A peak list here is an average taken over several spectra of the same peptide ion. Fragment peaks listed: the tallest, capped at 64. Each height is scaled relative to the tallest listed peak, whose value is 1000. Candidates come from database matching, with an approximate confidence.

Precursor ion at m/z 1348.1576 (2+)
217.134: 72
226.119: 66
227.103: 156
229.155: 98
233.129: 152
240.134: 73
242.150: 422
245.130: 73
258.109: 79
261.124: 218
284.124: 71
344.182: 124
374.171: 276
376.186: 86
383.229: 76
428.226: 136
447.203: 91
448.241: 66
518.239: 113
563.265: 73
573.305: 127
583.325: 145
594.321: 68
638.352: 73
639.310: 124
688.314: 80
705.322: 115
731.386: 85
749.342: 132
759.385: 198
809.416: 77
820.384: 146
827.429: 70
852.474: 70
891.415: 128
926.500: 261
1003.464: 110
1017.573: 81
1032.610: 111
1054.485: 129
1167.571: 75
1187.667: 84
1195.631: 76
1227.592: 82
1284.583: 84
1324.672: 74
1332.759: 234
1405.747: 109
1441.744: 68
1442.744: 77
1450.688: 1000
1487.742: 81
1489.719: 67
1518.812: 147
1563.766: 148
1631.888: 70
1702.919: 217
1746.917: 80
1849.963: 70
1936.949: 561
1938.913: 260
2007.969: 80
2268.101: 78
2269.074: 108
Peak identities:
448.241	y4
563.265	y5
749.342	y6
820.384	y7
891.415	y8
1054.485	y9
1167.571	y10
1450.688	y13
1563.766	y14
1936.949	y17
2007.969	y18
2268.101	y20
1227.592	y21(2+)
242.150	b2
428.226	b3
759.385	b6
1324.672	b11-18
731.386	a6
217.134	internal PF-28
233.129	internal PY-28
245.130	internal PF
261.124	internal PY
284.124	internal PGE
374.171	internal PFE
447.203	internal WPY
518.239	internal WPYA
705.322	internal PYAPFE
2269.074	y20+i
Proposed peptides:
  LQWPYAPFEIPGEIYAAWDATEK (confidence 99%)
Formula: C130H179N27O36
Cleavages seen: 13 of 22

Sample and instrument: Sample species: Escherichia coli. Fragmentation method: HCD.